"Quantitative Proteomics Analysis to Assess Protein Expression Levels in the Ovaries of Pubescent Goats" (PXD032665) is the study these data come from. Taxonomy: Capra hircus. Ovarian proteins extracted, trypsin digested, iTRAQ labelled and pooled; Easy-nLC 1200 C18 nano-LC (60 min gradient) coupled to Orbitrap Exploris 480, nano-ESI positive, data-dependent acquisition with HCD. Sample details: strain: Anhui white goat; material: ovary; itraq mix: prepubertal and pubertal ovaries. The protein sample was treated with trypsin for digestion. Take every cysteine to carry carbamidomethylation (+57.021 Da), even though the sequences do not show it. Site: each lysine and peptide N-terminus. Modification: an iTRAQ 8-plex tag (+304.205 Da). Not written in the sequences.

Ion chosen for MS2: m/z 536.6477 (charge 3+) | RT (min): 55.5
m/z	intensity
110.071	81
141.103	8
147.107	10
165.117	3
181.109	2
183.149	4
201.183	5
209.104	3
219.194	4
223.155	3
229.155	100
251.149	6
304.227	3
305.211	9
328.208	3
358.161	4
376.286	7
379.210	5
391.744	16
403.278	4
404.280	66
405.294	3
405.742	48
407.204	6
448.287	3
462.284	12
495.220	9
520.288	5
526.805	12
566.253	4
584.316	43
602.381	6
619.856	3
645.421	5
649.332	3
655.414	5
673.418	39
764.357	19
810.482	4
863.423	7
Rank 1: VPTAHLEDVLPL
Certainty: confident
PTMs: only the fixed ones; Theoretical neutral mass: 1606.9237 Da; Mass error: -1.5 ppm; Intensity explained: 81%; Bond coverage: 8 of 11; Neutral mass: 1606.921 Da; Termini: one end was not made by the enzyme; Order not fixed by the main ion series: P2-T3, V9-L10, P11-L12
Labelled peaks: 229.155 = y2, 404.280 = b1, 602.381 = b3, 673.418 = b4, 810.482 = b5, 405.742 = b5++, 462.284 = b6++, 526.805 = b7++, 584.316 = b8++, 376.286 = a1, 645.421 = a4, 181.109 = internal AH-CO, 209.104 = internal AH, 223.155 = internal HL-CO, 251.149 = internal HL, 358.161 = internal LED, 407.204 = internal PTAH, 495.220 = internal HLED, 520.288 = internal PTAHL, 649.332 = internal PTAHLE, 110.071 = Imm-H, 305.211 = whole tag